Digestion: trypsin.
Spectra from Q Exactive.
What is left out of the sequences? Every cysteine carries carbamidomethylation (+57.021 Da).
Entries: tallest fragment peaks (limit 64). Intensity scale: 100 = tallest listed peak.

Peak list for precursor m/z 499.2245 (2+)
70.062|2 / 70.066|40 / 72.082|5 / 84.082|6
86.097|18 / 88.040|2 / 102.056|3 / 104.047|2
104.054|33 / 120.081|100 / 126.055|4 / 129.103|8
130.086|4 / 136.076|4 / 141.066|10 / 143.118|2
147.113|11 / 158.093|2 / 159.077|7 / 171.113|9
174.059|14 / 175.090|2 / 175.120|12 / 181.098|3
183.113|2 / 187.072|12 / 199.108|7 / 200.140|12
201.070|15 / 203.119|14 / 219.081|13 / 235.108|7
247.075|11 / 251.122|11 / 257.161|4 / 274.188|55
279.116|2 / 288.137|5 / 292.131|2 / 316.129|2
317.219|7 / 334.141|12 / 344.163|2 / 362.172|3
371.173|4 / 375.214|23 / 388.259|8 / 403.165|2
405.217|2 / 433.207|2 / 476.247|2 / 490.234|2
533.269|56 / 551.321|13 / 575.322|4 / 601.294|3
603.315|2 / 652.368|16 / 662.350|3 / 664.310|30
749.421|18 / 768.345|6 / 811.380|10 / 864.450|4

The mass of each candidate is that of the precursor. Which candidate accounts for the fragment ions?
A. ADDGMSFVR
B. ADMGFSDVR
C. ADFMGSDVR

The answer is C. Series b and y, matched ions: 4 for A, 5 for B and 8 for C.

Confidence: near certain
Ion assignments:
m/z 72.082: imm(V)
m/z 88.040: imm(D)
m/z 104.054: imm(M)
m/z 120.081: imm(F)
m/z 158.093: y1-NH3
m/z 159.077: a2
m/z 175.120: y1
m/z 187.072: b2
m/z 251.122: internal-FM-CO
m/z 257.161: y2-NH3
m/z 274.188: y2
m/z 279.116: internal-FM
m/z 316.129: b3-H2O
m/z 334.141: b3
m/z 476.247: y4
m/z 533.269: y5
m/z 664.310: y6
m/z 811.380: y7